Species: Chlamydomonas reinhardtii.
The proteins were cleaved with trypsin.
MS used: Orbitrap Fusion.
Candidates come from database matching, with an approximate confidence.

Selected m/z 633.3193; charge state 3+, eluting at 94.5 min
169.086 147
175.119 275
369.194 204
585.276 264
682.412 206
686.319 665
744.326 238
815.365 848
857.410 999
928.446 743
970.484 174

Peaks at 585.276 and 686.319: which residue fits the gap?
The gap comes to 101.043. The residue that fits is threonine (T), residue mass 101.048.

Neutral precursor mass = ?
The neutral mass is 1896.936 Da, from (m/z − 1.00728) × 3.

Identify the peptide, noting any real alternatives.
GDAHSYLLILETSEGHR (prob. 0.99)

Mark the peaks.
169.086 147 ?
175.119 275 y1+
369.194 204 y3+
585.276 264 y5+
682.412 206 ?
686.319 665 y6+
744.326 238 b7+
815.365 848 y7+
857.410 999 b8+
928.446 743 y8+
970.484 174 b9+